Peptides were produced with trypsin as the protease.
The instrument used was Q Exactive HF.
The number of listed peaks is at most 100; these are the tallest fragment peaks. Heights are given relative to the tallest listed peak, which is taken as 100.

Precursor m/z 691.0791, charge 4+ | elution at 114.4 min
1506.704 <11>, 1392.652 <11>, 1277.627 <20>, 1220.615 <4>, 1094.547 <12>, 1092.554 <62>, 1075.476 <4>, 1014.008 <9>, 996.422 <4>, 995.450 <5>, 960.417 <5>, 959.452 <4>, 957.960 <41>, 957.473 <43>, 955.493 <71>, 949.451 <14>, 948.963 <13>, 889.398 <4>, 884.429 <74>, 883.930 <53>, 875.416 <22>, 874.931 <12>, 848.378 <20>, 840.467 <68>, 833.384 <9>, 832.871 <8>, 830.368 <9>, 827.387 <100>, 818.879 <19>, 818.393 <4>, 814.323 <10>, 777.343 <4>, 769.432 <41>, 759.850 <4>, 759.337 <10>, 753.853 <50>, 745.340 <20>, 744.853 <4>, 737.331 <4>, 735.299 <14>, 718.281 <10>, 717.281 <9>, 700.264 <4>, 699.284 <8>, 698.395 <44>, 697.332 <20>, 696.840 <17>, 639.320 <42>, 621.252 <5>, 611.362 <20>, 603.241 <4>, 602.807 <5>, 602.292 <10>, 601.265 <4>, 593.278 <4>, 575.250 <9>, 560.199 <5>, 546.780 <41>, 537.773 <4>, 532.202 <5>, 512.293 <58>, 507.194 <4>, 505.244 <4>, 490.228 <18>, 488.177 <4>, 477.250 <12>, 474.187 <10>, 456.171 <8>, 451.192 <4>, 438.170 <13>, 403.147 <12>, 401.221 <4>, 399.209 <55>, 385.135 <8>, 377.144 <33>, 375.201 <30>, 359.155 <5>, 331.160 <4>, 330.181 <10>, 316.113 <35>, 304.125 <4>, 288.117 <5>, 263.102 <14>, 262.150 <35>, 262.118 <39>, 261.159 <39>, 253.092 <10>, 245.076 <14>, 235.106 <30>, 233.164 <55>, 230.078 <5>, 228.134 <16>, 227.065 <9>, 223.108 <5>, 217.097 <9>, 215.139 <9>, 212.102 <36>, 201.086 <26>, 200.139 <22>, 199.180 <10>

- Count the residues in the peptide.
  It has 25 residues.

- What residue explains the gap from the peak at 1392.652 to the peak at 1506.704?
  For a gap of 114.052, the match is asparagine (N), with residue mass 114.043.

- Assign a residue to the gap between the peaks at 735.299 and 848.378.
  Subtraction gives 113.079, which matches the residue mass of leucine or isoleucine (L/I) (113.084).

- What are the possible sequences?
  ASAEDFNLFLFNDGQHDAASVLHSR (0.99)

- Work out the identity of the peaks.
  200.139 int NL-CO
201.086 int AE
212.102 b3-H2O
227.065 int ED-H2O
228.134 int NL
230.078 int ND
233.164 int LF-CO
235.106 int DF-CO
245.076 int ED
253.092 int HD
261.159 int LF
262.118 int FN
262.150 y2
263.102 int DF
288.117 int SAE
316.113 int AED
331.160 a4
359.155 b4
375.201 int FNL
377.144 int DFN
399.209 y3
403.147 int SAED
438.170 int DGQH
456.171 b5-H2O
474.187 b5
490.228 int DFNL
512.293 y4
537.773 y10-H2O++
546.780 y10++
602.292 y11-NH3++
603.241 b6-H2O
611.362 y5
621.252 b6
639.320 y12++
696.840 y13++
698.395 y6
717.281 b7-H2O
735.299 b7
744.853 y14-H2O++
745.340 y14-NH3++
753.853 y14++
769.432 y7
818.393 y15-H2O++
818.879 y15-NH3++
827.387 y15++
830.368 b8-H2O
840.467 y8
848.378 b8
874.931 y16-H2O++
875.416 y16-NH3++
883.930 y16++
884.429 y16++ 13C
955.493 y9
957.473 y17++
995.450 b9
1014.008 y18++
1092.554 y10
1220.615 y11
1277.627 y12
1392.652 y13
1506.704 y14

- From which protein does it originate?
  Alpha-1,4 glucan phosphorylase (LOC100789789, I1KYU6), residues 259 to 283.

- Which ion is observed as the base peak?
  m/z 827.387 is due to y15++, that is, the last 15 residues (FNDGQHDAASVLHSR), charge 2+.